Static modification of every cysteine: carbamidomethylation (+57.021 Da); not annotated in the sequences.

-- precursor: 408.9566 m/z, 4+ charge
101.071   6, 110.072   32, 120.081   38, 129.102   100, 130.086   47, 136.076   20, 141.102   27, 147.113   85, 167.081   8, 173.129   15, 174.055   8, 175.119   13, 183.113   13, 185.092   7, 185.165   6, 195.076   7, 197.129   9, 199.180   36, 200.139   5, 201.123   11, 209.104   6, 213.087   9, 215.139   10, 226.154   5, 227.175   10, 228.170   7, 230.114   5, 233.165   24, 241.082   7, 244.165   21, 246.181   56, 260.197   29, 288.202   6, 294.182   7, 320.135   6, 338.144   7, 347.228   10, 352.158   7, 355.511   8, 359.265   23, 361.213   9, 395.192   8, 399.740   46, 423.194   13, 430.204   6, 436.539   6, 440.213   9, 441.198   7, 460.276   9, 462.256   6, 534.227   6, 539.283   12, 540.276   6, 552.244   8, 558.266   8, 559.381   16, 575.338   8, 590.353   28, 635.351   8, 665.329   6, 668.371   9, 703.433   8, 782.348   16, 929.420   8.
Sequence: KW[+31.9898]QTM[+15.9949]IEAHVDVK - 0.30
Marked peaks:
101.071   6 imm(Q), 110.072   32 imm(H), 120.081   38 ?, 129.102   100 y1-H2O+, 130.086   47 y1-NH3+, 136.076   20 ?, 141.102   27 ?, 147.113   85 y1+, 167.081   8 ?, 173.129   15 ?, 174.055   8 ?, 175.119   13 ?, 183.113   13 ?, 185.092   7 ?, 185.165   6 ?, 195.076   7 ?, 197.129   9 ?, 199.180   36 ?, 200.139   5 ?, 201.123   11 ?, 209.104   6 ?, 213.087   9 ?, 215.139   10 ?, 226.154   5 ?, 227.175   10 ?, 228.170   7 y2-H2O+, 230.114   5 ?, 233.165   24 ?, 241.082   7 ?, 244.165   21 ?, 246.181   56 y2+, 260.197   29 ?, 288.202   6 ?, 294.182   7 ?, 320.135   6 int EAH-H2O, 338.144   7 int EAH, 347.228   10 ?, 352.158   7 ?, 355.511   8 ?, 359.265   23 ?, 361.213   9 ?, 395.192   8 ?, 399.740   46 ?, 423.194   13 ?, 430.204   6 ?, 436.539   6 ?, 440.213   9 ?, 441.198   7 ?, 460.276   9 y4+, 462.256   6 ?, 534.227   6 ?, 539.283   12 ?, 540.276   6 ?, 552.244   8 ?, 558.266   8 b4-H2O+, 559.381   16 ?, 575.338   8 ?, 590.353   28 ?, 635.351   8 ?, 665.329   6 ?, 668.371   9 y6+, 703.433   8 ?, 782.348   16 ?, 929.420   8 ?.

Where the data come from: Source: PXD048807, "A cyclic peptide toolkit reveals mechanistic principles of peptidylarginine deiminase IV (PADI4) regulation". Taxonomy: Mus musculus. Conditions of this sample: strain: E14 mouse embryonic stem cells; material: cell lysate; genotype: stable expression of human PADI4; extract: cyclic peptide pull-down. The digestion used trypsin. MS2 spectra: HCD, acquired on Q Exactive.